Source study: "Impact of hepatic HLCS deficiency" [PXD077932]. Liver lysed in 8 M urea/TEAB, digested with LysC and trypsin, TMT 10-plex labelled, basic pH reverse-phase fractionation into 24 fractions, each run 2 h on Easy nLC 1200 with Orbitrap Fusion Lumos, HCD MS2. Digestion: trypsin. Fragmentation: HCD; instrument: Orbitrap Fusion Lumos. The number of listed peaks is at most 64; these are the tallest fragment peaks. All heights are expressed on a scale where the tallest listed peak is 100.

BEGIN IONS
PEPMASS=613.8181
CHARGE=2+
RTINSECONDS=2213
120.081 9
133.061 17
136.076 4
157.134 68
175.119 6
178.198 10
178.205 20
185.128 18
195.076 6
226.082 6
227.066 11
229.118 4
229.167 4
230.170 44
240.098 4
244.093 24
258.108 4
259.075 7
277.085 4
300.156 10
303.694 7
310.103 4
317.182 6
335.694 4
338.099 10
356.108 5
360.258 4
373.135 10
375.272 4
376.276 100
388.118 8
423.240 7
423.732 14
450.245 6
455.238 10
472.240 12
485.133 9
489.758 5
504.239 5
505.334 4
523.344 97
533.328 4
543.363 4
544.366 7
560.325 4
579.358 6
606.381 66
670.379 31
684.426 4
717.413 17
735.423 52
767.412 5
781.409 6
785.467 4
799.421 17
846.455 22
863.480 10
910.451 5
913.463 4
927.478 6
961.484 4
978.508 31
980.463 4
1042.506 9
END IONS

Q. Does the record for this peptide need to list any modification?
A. Yes, the following: oxidation on M6 and a TMT 6/10/11-plex tag on K8.

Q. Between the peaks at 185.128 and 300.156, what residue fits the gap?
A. Gap of 115.028 observed, consistent with residue mass 115.027 for aspartate (D).

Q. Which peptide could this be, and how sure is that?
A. AIDQEM[Oxidation]FK[TMT6plex]
Estimated confidence: 99%

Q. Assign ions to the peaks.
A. 120.081 = imm. F; 157.134 = a2; 185.128 = b2; 229.118 = int ID; 230.170 = cleaved tag; 240.098 = int QE-H2O; 244.093 = int DQ; 258.108 = int QE; 259.075 = int EM[Oxidation]-H2O; 277.085 = int EM[Oxidation]; 300.156 = b3; 373.135 = int DQE; 376.276 = y1; 455.238 = y5-H2O++; 505.334 = y2-H2O; 523.344 = y2; 606.381 = y3-CH4SO; 670.379 = y3; 735.423 = y4-CH4SO; 781.409 = y4-H2O; 799.421 = y4; 863.480 = y5-CH4SO; 910.451 = y5-NH3; 927.478 = y5; 978.508 = y6-CH4SO; 1042.506 = y6

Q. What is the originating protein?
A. Glycine N-acyltransferase-like protein (Gm4952, Q5FW57), residues 162 to 169.

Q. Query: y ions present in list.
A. y1, y2, y3, y4, y5 and y6.